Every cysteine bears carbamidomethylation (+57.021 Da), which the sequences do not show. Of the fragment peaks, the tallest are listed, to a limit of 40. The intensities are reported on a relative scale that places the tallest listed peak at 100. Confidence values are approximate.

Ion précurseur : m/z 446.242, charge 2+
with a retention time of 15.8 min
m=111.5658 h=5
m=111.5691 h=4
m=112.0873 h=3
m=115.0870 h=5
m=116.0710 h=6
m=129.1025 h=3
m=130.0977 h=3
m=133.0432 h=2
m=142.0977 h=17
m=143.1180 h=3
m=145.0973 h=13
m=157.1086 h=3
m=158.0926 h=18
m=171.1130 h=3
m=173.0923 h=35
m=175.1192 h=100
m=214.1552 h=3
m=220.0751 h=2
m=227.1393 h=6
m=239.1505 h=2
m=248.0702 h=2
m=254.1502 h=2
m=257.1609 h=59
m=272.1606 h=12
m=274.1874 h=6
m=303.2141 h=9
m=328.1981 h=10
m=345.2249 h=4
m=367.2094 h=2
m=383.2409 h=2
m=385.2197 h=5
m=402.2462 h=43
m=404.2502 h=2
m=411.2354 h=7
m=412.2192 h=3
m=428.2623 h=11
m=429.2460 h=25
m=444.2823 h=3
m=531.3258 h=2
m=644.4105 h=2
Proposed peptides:
1. CSLIDKR - fairly confident, 90%
Monoisotopic mass: 890.4644 Da
Bonds covered: 4 of 6
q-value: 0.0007
Source protein: CD166 antigen (Alcam, Q61490)
Taxon: Mus musculus
Order not fixed by the main ion series: C1-S2, I4-D5
Fragment assignments: 112.0873 (imm R-NH3), 133.0432 (a1), 157.1086 (y1-H2O), 158.0926 (y1-NH3), 175.1192 (y1), 220.0751 (a2), 248.0702 (b2), 257.1609 (y4-H2O^2), 303.2141 (y2), 531.3258 (y4), 644.4105 (y5)

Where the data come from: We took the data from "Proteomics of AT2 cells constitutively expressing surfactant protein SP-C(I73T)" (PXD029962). The origin of the sample is Mus musculus. The sample: strain: C57BL/6J; material: isolated lung alveolar type 2 cells; genotype: wild type (WT/CreERT). Proteins were subjected to digestion with trypsin. For these measurements the instrument was Q Exactive HF and fragmentation was done by HCD.